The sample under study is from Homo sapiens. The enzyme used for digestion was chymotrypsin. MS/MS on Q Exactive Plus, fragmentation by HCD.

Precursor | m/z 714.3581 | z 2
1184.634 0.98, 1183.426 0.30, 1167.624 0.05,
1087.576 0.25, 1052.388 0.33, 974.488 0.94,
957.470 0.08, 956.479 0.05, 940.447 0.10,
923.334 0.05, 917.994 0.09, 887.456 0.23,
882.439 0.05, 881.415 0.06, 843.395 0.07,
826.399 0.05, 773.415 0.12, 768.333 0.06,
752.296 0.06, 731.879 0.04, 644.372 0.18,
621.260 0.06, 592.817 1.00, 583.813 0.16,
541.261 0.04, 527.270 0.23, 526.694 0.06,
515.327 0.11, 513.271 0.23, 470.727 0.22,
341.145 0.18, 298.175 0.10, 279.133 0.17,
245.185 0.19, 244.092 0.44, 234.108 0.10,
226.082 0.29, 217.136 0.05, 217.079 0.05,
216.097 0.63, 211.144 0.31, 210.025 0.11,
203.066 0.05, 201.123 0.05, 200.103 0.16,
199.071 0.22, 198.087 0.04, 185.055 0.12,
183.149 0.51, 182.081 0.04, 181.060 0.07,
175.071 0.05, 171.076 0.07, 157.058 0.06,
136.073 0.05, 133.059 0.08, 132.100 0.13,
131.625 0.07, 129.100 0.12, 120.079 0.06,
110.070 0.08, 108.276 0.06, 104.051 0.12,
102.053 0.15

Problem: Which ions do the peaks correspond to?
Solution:
132.100 y1
245.185 y2
515.327 y4
644.372 y5
773.415 y6
887.456 y7
974.488 y8
1087.576 y9
1184.634 y10
592.817 y10^2
244.092 b2
341.145 b3
541.261 b5
956.479 y8-18
957.470 y8-17
583.813 y10-18^2
226.082 b2-18
216.097 a2
183.149 int PL-28
201.123 int LS
211.144 int PL
298.175 int PLS
102.053 immonium E

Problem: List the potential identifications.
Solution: NEPLSNEERNLL
Reliability: 0.99

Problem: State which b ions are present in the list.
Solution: b2, b3 and b5.

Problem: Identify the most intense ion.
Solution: The peak at m/z 592.817 comes from y10^2, that is, the last 10 residues (PLSNEERNLL), charge 2+.

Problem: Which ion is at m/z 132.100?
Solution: Ion: y1. m/z: 132.100. Corresponds to the last residue (L), charge 1+.